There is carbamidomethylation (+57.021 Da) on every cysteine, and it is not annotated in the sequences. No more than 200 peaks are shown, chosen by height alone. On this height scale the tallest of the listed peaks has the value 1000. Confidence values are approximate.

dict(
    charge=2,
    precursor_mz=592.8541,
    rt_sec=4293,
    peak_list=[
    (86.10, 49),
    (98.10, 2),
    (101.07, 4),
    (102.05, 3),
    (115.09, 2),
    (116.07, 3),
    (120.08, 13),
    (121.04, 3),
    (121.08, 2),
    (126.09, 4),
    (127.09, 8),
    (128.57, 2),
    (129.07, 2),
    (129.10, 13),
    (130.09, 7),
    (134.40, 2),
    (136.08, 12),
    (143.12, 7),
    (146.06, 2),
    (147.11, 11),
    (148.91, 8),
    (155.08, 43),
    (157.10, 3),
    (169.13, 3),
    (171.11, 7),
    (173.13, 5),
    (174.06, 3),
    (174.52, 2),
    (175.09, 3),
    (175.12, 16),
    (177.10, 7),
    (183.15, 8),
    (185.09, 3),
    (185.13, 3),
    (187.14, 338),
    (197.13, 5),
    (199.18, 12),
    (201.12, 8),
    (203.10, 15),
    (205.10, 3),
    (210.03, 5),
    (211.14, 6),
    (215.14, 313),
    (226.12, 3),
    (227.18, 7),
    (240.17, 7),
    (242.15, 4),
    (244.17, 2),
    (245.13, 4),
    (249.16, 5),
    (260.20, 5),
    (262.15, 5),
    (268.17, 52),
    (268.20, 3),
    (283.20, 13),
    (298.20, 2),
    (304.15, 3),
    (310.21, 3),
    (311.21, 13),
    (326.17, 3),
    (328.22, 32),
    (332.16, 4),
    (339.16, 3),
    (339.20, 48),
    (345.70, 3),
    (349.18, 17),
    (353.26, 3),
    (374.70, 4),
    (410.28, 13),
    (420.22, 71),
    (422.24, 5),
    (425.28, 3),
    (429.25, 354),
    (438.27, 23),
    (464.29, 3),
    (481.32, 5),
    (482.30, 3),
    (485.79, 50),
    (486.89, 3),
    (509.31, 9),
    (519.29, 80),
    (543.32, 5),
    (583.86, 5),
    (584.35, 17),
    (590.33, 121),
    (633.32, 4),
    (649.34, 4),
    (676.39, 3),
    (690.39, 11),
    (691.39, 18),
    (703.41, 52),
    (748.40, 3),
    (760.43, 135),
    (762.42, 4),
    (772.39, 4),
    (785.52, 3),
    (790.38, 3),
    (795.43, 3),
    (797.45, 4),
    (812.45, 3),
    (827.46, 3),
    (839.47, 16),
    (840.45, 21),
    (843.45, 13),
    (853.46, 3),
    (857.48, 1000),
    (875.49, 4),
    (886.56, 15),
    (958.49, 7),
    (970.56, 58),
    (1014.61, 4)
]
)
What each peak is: 86.10 imm. L/I; 127.09 int(PG-CO); 143.12 int(GL-CO); 155.08 int(PG); 171.11 int(GL); 175.12 y1+; 183.15 int(IP-CO); 185.13 int(LA); 187.14 a2+; 197.13 b2-H2O+; 199.18 int(LI-CO); 211.14 int(IP); 215.14 b2+; 227.18 int(LI); 242.15 int(GLA); 245.13 y2-NH3+; 262.15 y2+; 268.17 int(IPG); 310.21 b3-H2O+; 328.22 b3+; 332.16 y3-NH3+; 339.20 int(PGLA); 349.18 y3+; 420.22 y4+; 425.28 b4+; 429.25 y9++; 438.27 int(PGLAV); 464.29 b5-H2O+; 482.30 b5+; 485.79 y10++; 509.31 int(PGLAVA); 519.29 y5+; 590.33 y6+; 703.41 y7+; 760.43 y8+; 839.47 y9-H2O+; 840.45 y9-NH3+; 857.48 y9+; 970.56 y10+
Peptide: TLIPGLAVASSR (prob. 99%)
Chemical formula: C52H93N15O16 | Mass error: +1.0 ppm | Matched intensity: 88% | Bonds covered: 10 of 11 | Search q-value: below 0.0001 | Measured neutral mass: 1183.694 Da

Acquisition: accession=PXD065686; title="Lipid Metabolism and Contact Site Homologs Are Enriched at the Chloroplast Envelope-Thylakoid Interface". The biological material was derived from Lathyrus oleraceus. The proteins had been digested by trypsin. MS/MS acquired on Orbitrap Eclipse.